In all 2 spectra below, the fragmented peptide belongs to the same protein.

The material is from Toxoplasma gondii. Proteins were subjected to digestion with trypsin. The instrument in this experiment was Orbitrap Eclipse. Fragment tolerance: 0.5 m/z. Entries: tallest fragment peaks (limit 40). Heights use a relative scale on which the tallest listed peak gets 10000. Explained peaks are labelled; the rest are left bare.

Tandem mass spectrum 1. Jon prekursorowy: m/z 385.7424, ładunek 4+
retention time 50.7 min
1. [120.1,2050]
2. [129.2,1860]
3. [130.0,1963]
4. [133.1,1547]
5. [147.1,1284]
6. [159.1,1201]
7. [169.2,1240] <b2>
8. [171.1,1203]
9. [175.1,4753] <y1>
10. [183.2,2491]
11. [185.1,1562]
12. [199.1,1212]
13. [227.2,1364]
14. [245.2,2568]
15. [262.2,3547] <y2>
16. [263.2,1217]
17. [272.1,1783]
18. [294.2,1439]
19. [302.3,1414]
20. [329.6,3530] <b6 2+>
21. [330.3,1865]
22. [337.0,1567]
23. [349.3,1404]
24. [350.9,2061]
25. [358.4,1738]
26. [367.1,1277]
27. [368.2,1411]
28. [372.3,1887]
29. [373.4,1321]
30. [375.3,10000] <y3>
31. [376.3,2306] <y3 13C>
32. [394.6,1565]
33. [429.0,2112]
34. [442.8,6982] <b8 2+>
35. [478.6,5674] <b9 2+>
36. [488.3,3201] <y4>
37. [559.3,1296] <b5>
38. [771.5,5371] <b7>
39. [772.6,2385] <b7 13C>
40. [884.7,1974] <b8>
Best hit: APHRPVLIAPLLSR (secure)

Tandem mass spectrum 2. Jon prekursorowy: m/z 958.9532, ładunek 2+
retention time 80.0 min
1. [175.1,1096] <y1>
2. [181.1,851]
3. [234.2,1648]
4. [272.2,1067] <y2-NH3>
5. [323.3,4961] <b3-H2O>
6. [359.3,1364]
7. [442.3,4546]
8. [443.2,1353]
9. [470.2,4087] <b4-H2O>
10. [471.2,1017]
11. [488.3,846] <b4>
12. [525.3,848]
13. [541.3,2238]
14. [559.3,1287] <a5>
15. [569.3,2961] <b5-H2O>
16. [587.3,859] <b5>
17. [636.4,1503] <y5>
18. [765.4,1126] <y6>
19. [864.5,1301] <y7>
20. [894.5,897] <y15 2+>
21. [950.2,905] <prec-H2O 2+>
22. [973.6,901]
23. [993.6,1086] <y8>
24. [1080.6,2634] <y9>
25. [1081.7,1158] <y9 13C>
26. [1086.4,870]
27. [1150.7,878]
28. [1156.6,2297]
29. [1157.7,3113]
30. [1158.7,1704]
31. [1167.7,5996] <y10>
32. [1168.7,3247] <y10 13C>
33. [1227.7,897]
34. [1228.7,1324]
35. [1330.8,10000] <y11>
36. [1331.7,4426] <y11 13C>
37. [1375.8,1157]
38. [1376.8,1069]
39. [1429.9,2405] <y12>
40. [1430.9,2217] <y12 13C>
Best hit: EPNFVYSSEVETFVNR (secure)

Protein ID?
Transmembrane protein (TGME49_246580, A0A125YJ87).

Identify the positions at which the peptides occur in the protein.
EPNFVYSSEVETFVNR (42-57), APHRPVLIAPLLSR (173-186).

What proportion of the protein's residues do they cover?
8% (30 of 383 residues).